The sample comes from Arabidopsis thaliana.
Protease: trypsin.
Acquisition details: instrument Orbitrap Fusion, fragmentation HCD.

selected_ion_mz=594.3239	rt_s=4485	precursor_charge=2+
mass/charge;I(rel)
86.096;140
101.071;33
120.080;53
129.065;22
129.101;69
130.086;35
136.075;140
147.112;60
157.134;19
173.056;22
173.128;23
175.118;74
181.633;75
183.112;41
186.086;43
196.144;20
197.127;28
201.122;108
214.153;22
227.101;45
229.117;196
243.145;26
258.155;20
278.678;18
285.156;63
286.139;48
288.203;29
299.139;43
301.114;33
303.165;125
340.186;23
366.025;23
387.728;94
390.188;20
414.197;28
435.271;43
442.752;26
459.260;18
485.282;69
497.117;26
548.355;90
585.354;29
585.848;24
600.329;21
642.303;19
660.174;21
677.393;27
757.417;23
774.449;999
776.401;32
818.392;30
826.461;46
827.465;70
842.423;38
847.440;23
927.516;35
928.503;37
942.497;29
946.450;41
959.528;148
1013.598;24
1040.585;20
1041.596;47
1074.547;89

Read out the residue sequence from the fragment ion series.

The precursor ion (m/z 594.3239, charge 2+) has a neutral mass of 1186.633 Da.

Take water plus a proton (19.018) as the start and read the y series from the C-terminus:
y1 175.118: +156.100 = R
y2 288.203: +113.085 = L/I
y3 435.271: +147.068 = F
y4 548.355: +113.084 = L/I
y5 677.393: +129.038 = E
y6 774.449: +97.056 = P
y8 959.528: +185.079 = a gap that could be A + N, or G + Q
y9 1074.547: +115.019 = D
From the end of the y ladder to the whole peptide (MH+): 113.09 = L/I

Series: b; read from: N-terminus; start: a proton (1.007):
b2 229.117: +228.110 = a gap that could be D + L/I, or E + V, or M + P
b3 286.139: +57.022 = G
b4 414.197: +128.058 = Q

The peptide comes out as LDGQPELFIR, calculated mass 1186.635 Da. Caveat: nothing in these steps tells L from I.

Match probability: 0.99
Fragment annotation:
ion	m/z
y6	774.45
b2	229.12
y8	959.53
imm(L/I)	86.10
a2	201.12
y6^2+	387.73
y4	548.36
y9	1074.55
y1	175.12
imm(F)	120.08
b3	286.14
int. PE	227.10
int. GQ	186.09
y3	435.27
int. DGQ	301.11
imm(Q)	101.07
y2	288.20
y8-NH3	942.50
b4	414.20
y5	677.39
y7-H2O^2+	442.75
int. PEL	340.19
y6-NH3	757.42
int. DG	173.06